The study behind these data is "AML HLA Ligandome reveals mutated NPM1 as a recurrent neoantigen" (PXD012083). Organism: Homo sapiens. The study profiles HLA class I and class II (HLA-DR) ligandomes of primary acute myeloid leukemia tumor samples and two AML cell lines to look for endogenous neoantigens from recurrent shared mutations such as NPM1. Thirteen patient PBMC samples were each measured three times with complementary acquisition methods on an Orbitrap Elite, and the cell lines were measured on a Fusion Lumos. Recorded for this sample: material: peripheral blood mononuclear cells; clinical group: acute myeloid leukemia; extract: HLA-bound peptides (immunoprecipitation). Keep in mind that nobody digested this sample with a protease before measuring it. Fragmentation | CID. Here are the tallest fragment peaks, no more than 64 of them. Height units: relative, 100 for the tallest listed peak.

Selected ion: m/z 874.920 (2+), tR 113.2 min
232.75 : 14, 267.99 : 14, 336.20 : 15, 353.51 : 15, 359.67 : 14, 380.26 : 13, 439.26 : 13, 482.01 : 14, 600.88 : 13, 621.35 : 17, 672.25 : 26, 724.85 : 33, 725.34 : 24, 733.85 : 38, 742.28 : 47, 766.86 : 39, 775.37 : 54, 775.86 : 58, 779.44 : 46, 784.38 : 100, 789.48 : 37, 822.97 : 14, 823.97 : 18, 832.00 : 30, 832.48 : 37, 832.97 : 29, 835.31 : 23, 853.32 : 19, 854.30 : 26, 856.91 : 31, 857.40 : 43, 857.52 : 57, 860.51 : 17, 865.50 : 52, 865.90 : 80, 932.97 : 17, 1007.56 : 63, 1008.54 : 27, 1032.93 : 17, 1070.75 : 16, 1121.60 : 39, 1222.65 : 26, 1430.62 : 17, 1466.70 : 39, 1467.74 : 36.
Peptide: TLSVHQLVENTDETY 0.90
Bond coverage: 6 of 14 | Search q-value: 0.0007 | Measured neutral mass: 1747.825 Da | Residues the ladder does not order: T1-L7, V8-E9, D12-E13
Matched peaks:
232.75 : 14 (unassigned), 267.99 : 14 (unassigned), 336.20 : 15 (unassigned), 353.51 : 15 (unassigned), 359.67 : 14 (unassigned), 380.26 : 13 (unassigned), 439.26 : 13 (unassigned), 482.01 : 14 (unassigned), 600.88 : 13 (unassigned), 621.35 : 17 (unassigned), 672.25 : 26 (unassigned), 724.85 : 33 (b13-H2O^2+), 725.34 : 24 (b13-NH3^2+), 733.85 : 38 (b13^2+), 742.28 : 47 (y6), 766.86 : 39 (unassigned), 775.37 : 54 (b14-H2O^2+), 775.86 : 58 (b14-NH3^2+), 779.44 : 46 (b7), 784.38 : 100 (b14^2+), 789.48 : 37 (unassigned), 822.97 : 14 (unassigned), 823.97 : 18 (unassigned), 832.00 : 30 (unassigned), 832.48 : 37 (unassigned), 832.97 : 29 (unassigned), 835.31 : 23 (unassigned), 853.32 : 19 (y7-H2O), 854.30 : 26 (y7-NH3), 856.91 : 31 (unassigned), 857.40 : 43 (unassigned), 857.52 : 57 (unassigned), 860.51 : 17 (b8-H2O), 865.50 : 52 (unassigned), 865.90 : 80 (unassigned), 932.97 : 17 (unassigned), 1007.56 : 63 (b9), 1008.54 : 27 (unassigned), 1032.93 : 17 (unassigned), 1070.75 : 16 (unassigned), 1121.60 : 39 (b10), 1222.65 : 26 (b11), 1430.62 : 17 (y12-NH3), 1466.70 : 39 (b13), 1467.74 : 36 (unassigned).